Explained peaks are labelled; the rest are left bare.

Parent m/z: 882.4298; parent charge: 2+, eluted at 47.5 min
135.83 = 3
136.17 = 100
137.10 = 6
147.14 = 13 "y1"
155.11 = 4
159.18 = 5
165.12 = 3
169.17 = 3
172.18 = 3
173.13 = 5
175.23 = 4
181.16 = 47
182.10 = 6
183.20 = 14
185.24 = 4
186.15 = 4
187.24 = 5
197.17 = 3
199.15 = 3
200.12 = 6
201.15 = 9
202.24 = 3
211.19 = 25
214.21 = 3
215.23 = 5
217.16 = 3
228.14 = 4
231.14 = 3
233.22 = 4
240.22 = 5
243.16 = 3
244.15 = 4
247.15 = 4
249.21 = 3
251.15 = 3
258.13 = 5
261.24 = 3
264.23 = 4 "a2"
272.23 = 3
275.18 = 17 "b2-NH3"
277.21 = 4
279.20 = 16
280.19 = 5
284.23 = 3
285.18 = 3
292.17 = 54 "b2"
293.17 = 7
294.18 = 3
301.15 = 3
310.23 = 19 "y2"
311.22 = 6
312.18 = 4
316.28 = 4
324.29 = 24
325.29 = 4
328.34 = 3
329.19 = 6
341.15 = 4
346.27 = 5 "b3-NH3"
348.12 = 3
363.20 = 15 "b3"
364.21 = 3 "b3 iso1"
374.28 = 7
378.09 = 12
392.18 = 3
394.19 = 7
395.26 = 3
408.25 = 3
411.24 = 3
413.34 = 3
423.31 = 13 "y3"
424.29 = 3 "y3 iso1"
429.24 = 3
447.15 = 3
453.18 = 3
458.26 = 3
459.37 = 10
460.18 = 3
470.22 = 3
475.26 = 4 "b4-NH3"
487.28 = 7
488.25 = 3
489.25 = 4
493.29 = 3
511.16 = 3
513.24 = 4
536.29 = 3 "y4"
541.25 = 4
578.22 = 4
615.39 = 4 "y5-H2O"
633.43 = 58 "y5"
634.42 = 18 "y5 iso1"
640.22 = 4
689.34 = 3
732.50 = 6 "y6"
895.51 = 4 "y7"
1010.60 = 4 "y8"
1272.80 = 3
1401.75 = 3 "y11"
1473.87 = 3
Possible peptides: {"YQAEFDDYVPLLYK": "very high, 99%"}
Mods: none | Calculated mass: 1762.8454 Da | Intensity explained: 32% | Species: Apis mellifera | Precursor neutral mass: 1762.845 Da | Order not shown by the fragments: Y1-Q2, E4-D6

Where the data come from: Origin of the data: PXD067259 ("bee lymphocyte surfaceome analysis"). Organism(s): Apis mellifera. Sample conditions: material: hemocytes; extract: cell-surface tryptic shaving peptides. The protein sample was treated with trypsin for digestion. Data were collected with HCD fragmentation on Orbitrap Exploris 240. Fragment m/z values are accurate only to about 0.5.